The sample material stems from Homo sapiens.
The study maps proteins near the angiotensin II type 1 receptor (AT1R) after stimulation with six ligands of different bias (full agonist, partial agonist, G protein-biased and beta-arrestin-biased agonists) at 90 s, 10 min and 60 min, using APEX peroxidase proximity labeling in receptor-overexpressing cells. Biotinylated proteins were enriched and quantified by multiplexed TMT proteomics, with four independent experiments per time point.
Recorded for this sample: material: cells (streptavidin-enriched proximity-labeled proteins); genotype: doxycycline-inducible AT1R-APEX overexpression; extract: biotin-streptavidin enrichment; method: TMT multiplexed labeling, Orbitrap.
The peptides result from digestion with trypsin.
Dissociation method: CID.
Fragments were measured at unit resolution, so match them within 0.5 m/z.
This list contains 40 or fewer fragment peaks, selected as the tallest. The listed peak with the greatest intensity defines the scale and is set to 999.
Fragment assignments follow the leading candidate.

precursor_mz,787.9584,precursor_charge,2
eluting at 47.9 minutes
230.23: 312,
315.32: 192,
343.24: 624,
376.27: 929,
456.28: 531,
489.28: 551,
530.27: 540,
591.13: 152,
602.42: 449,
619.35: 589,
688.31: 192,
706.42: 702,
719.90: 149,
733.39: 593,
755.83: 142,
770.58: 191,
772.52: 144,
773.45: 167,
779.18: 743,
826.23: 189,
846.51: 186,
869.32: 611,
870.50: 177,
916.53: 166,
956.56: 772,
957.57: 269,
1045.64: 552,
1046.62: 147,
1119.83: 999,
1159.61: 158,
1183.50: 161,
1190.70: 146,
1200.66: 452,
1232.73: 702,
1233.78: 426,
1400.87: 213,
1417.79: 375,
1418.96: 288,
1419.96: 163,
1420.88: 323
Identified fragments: 530.27: y4, 772.52: y6 +IE, 869.32: y7 +P, 956.56: y8 +S, 1119.83: y9 +Y, 1232.73: y10 +L, 343.24: b1 +[+229.1629]-L, 456.28: b2 +L, 619.35: b3 +Y, 706.42: b4 +S, 916.53: b6 +PI, 1045.64: b7 +E, 1159.61: b8 +N, 1400.87: b10 +IQ, 688.31: b4-H2O, 315.32: a1, 779.18: prec-H2O^2, 870.50: y7 M+1, 957.57: y8 M+1, 1046.62: b7 M+1, 1233.78: y10 M+1
Best candidate: [+229.1629]-LLYSPIENIQR
Posterior probability: 99%
Could also be: -
Modifications: a TMT 6/10/11-plex tag on the N-terminus
Formula: C69[13C]4H120N17[15N]O20
Precursor error: -0.5 ppm
Matched intensity: 61%
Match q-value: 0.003
Neutral mass: 1573.902 Da
Specificity: one end was not made by the enzyme
Stretches of unproven order: I9-Q10